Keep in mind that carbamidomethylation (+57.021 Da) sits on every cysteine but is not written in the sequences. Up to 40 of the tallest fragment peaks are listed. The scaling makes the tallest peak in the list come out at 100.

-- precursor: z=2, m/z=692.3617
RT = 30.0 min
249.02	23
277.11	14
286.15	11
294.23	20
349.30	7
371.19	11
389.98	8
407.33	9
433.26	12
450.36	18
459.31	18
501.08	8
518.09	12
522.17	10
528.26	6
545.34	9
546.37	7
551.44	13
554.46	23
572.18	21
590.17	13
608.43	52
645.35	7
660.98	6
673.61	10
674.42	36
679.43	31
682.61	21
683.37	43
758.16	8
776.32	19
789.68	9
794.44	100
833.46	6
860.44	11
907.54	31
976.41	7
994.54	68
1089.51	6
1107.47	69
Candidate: YILSLDAGTTSSR
P(correct): 99%
Mods: none
Molecular formula: C59H98N16O22
Monoisotopic mass: 1382.7042 Da
Error: +3.4 ppm
Matched intensity: 67%
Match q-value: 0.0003
Observed mass: 1382.709 Da
Fragment assignments: y3 at 349.30, y4 at 450.36, y5 at 551.44, y6 at 608.43, y7 at 679.43, y8 at 794.44, y9 at 907.54, y10 at 994.54, y11 at 1107.47, y11^2 at 554.46, b2 at 277.11, b8 at 833.46, y4-NH3 at 433.26, y10-H2O at 976.41, y11-H2O at 1089.51, y11-H2O^2 at 545.34, b4-H2O at 459.31, b7 or y8-H2O at 776.32, prec-H2O^2 at 683.37

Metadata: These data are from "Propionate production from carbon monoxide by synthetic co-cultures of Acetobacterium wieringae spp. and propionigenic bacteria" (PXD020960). The study's record names Acetobacterium wieringae and Anaerotignum neopropionicum DSM 3847. Experimental condition: strain: Acetobacterium wieringae strain JM + Anaerotignum neopropionicum DSM 3847; material: cell pellet; treatment: carbon monoxide with 20 mM acetate; medium: basal medium with 1 mM formate, 0.1 g/L yeast extract, 20 mM acetate, CO/N2/CO2 (50:30:20) headspace; time: day 4; extract: SDS lysate, in-gel trypsin digest; fraction: gel slice 1. Protein cleavage by trypsin. Fragmentation: CID; instrument: LTQ Orbitrap. Fragment tolerance: 0.5 m/z.